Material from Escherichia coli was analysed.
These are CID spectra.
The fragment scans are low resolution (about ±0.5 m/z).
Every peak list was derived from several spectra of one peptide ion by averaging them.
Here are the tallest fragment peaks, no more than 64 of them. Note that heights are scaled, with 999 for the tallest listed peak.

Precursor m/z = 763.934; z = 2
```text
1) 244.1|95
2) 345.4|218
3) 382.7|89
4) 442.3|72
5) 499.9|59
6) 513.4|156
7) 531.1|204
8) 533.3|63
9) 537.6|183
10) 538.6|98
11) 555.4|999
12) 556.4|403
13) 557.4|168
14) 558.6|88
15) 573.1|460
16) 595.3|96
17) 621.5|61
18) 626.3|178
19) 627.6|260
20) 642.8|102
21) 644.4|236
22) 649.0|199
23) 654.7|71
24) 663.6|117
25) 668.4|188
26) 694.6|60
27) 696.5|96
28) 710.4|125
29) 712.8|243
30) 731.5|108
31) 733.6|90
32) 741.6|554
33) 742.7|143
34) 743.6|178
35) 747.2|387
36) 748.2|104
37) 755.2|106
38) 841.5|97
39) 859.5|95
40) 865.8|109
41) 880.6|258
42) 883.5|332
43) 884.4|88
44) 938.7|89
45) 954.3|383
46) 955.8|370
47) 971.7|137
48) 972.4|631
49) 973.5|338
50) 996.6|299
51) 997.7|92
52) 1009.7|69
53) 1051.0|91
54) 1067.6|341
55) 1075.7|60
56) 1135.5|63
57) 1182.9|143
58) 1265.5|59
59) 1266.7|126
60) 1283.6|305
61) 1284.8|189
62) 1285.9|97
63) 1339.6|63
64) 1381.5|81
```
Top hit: MATGVAINTLPLTPK
Estimated probability: 99%
Molecular formula: C68H119N17O20S
Calculated mass: 1525.8538 Da
Protein match: Putative xanthine dehydrogenase molybdenum-binding subunit XdhA (xdhA, Q46799)
Protein positions: 726-740
Species: Escherichia coli
Order not fixed by the main ion series: M1-V5, N8-T9, P11-L12, P14-K15
Explained peaks:
```text
1) 244.1|95 "y2"
2) 345.4|218 "y3"
3) 382.7|89 "n/a"
4) 442.3|72 "n/a"
5) 499.9|59 "n/a"
6) 513.4|156 "b6-H2O"
7) 531.1|204 "b6"
8) 533.3|63 "n/a"
9) 537.6|183 "n/a"
10) 538.6|98 "n/a"
11) 555.4|999 "y5"
12) 556.4|403 "y5 iso1"
13) 557.4|168 "n/a"
14) 558.6|88 "n/a"
15) 573.1|460 "n/a"
16) 595.3|96 "n/a"
17) 621.5|61 "n/a"
18) 626.3|178 "b7-H2O"
19) 627.6|260 "n/a"
20) 642.8|102 "n/a"
21) 644.4|236 "b7"
22) 649.0|199 "n/a"
23) 654.7|71 "n/a"
24) 663.6|117 "n/a"
25) 668.4|188 "y6"
26) 694.6|60 "n/a"
27) 696.5|96 "n/a"
28) 710.4|125 "n/a"
29) 712.8|243 "n/a"
30) 731.5|108 "n/a"
31) 733.6|90 "n/a"
32) 741.6|554 "n/a"
33) 742.7|143 "n/a"
34) 743.6|178 "n/a"
35) 747.2|387 "n/a"
36) 748.2|104 "n/a"
37) 755.2|106 "p-H2O 2+"
38) 841.5|97 "b9-H2O"
39) 859.5|95 "b9"
40) 865.8|109 "n/a"
41) 880.6|258 "n/a"
42) 883.5|332 "y8"
43) 884.4|88 "y8 iso1"
44) 938.7|89 "n/a"
45) 954.3|383 "n/a"
46) 955.8|370 "n/a"
47) 971.7|137 "n/a"
48) 972.4|631 "b10"
49) 973.5|338 "b10 iso1"
50) 996.6|299 "y9"
51) 997.7|92 "y9 iso1"
52) 1009.7|69 "n/a"
53) 1051.0|91 "n/a"
54) 1067.6|341 "y10"
55) 1075.7|60 "n/a"
56) 1135.5|63 "n/a"
57) 1182.9|143 "n/a"
58) 1265.5|59 "b13-H2O"
59) 1266.7|126 "b13-NH3"
60) 1283.6|305 "b13"
61) 1284.8|189 "n/a"
62) 1285.9|97 "n/a"
63) 1339.6|63 "n/a"
64) 1381.5|81 "n/a"
```